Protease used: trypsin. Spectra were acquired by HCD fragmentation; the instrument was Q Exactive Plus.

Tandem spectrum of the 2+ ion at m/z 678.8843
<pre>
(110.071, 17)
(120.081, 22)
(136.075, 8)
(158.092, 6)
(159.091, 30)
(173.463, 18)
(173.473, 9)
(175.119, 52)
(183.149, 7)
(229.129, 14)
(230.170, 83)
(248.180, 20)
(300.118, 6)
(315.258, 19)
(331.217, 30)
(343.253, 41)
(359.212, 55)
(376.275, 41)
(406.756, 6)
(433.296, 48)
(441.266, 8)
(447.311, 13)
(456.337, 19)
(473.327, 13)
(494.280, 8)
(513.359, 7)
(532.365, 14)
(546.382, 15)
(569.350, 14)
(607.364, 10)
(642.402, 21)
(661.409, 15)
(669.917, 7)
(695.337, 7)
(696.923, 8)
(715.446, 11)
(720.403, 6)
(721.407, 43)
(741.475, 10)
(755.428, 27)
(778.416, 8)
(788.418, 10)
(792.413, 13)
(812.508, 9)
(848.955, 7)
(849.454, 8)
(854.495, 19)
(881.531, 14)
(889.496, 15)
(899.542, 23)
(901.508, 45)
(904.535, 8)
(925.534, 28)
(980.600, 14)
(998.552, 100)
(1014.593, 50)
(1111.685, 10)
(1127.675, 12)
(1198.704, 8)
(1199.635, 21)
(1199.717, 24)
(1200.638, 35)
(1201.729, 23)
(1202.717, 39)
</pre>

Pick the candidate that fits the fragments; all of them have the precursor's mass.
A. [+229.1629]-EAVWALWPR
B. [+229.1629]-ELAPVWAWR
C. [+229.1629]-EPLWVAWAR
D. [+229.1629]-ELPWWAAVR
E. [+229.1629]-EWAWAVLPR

C

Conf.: very high
Fragment matches: {"998.55": "y8", "230.17": "cleaved tag", "359.21": "b1", "175.12": "y1", "901.51": "y7", "331.22": "a1", "159.09": "immonium W", "925.53": "b6", "755.43": "b4", "854.50": "b5", "569.35": "b3", "229.13": "y2-NH3", "788.42": "y6", "158.09": "y1-NH3"}